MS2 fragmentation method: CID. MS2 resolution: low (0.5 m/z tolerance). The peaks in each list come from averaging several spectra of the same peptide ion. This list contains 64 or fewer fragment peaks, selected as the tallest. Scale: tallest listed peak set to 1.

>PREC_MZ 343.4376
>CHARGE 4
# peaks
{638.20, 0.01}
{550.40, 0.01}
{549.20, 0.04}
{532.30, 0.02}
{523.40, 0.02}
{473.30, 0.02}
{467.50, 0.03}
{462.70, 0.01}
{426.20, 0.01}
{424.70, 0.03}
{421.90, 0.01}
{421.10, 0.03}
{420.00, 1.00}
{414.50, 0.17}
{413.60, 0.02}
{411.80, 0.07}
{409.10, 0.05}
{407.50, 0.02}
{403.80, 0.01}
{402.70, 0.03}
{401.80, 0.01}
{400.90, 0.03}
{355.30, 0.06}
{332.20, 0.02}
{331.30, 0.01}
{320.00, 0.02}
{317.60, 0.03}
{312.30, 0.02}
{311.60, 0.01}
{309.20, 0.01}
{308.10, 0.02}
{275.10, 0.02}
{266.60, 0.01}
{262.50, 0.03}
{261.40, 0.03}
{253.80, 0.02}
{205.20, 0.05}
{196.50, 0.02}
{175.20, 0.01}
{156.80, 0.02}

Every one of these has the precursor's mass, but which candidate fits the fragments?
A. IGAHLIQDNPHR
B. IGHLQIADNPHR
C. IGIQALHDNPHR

(B)
In terms of matched b and y ions, the counts are 13 for A, 21 for B and 13 for C.

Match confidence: confident, 99%
Explained peaks:
205.20 y3^2+
409.10 y3
411.80 y7^2+
420.00 y11^3+
424.70 b8^2+
549.20 b5